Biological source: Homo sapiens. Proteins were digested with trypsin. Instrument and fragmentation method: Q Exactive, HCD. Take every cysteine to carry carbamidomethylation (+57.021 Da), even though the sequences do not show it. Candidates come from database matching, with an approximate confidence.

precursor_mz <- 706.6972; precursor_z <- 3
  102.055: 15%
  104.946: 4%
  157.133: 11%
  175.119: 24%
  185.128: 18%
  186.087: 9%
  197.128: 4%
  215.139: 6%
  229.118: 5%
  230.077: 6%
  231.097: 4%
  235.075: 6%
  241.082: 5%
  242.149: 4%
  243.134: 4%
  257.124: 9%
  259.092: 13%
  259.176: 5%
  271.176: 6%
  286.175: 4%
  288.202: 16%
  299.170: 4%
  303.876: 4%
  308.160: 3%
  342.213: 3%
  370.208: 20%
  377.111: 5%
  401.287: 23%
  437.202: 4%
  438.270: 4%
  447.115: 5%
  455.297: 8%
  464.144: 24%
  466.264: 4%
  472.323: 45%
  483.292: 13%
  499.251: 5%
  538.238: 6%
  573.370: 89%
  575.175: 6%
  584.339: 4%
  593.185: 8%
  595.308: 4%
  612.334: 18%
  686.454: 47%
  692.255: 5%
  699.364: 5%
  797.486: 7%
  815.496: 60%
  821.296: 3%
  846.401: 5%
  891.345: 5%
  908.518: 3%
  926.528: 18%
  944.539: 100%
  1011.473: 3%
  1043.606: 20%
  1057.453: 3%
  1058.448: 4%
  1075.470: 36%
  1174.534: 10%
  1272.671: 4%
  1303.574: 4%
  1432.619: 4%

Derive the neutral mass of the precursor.
2117.070 Da, obtained as 3 × (m/z − 1.00728).

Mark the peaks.
102.055,imm(E)
157.133,a2
175.119,y1
185.128,b2
186.087,int. GQ
197.128,int. LT-H2O
215.139,int. LT
229.118,int. VE
230.077,int. ND
231.097,int. EE-CO
235.075,int. SM[+15.9949]
241.082,int. EE-H2O
242.149,b3
243.134,int. LE
257.124,int. AGQ
259.092,int. EE
271.176,y2-NH3
286.175,int. LTA
288.202,y2
299.170,int. GQL
342.213,a4
370.208,b4
377.111,int. M[+15.9949]ND
401.287,y3
455.297,y4-NH3
464.144,int. SM[+15.9949]ND
466.264,b5-NH3
472.323,y4
483.292,b5
573.370,y5
584.339,a6
595.308,b6-NH3
612.334,b6
686.454,y6
699.364,b7
797.486,y7-H2O
815.496,y7
846.401,b8
926.528,y8-H2O
944.539,y8
1011.473,b10-CH4SO
1043.606,y9
1057.453,b10-H2O
1058.448,b10-NH3
1075.470,b10
1174.534,b11
1272.671,y11
1303.574,b12
1432.619,b13

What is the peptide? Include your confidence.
{"LAGQLESM[+15.9949]NDVEELTALLR": 0.99}

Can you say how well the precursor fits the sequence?
Theory gives m/z 706.6964; the error is then +1.1 ppm.

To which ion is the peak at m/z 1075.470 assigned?
You are looking at b10 at m/z 1075.470, which corresponds to the first 10 residues (LAGQLESMND), charge 1+.

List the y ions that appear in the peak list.
y1, y2, y3, y4, y5, y6, y7, y8, y9 and y11.